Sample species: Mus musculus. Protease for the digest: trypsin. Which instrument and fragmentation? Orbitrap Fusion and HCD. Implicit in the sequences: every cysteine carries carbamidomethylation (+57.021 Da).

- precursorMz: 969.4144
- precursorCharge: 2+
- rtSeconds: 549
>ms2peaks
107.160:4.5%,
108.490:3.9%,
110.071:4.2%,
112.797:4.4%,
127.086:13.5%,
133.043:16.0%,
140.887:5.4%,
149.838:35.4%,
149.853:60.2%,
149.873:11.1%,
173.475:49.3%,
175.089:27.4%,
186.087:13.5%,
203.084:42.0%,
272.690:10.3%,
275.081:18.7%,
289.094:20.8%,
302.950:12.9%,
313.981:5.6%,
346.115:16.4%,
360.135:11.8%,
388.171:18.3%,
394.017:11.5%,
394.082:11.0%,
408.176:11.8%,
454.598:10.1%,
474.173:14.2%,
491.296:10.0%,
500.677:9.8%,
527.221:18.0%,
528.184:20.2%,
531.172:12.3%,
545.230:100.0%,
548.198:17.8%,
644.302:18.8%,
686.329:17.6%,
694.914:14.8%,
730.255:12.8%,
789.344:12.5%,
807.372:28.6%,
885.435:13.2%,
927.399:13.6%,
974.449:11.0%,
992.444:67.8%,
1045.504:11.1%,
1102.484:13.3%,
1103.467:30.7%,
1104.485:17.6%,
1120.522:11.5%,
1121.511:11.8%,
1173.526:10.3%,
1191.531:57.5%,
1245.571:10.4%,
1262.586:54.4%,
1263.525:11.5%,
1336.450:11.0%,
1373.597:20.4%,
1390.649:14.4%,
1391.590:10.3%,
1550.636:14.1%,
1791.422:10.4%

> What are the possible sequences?
AMANCQAAQGQYVHTGSSG [high, 99%]

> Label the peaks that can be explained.
- 408.176: y5
- 545.230: y6
- 644.302: y7
- 807.372: y8
- 992.444: y10
- 1120.522: y11
- 1191.531: y12
- 1262.586: y13
- 1390.649: y14
- 1550.636: y15
- 203.084: b2
- 388.171: b4
- 548.198: b5
- 527.221: y6-H2O
- 789.344: y8-H2O
- 974.449: y10-H2O
- 1102.484: y11-H2O
- 1103.467: y11-NH3
- 1173.526: y12-H2O
- 1245.571: y13-NH3
- 1373.597: y14-NH3
- 531.172: b5-NH3
- 730.255: b7-NH3
- 175.089: a2
- 186.087: int(AN)
- 275.081: int(NC)
- 360.135: int(CQA)
- 110.071: imm(H)
- 133.043: imm(C(cam))

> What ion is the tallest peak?
The identity of the m/z 545.230 peak is y6: the last 6 residues (HTGSSG), charge 1+.

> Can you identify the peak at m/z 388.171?
Peak at m/z 388.171, assigned b4: the first 4 residues (AMAN), charge 1+.

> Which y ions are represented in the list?
y5, y6, y7, y8, y10, y11, y12, y13, y14 and y15.

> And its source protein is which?
Fructose-bisphosphate aldolase B (Aldob, Q91Y97), residues 332 to 350.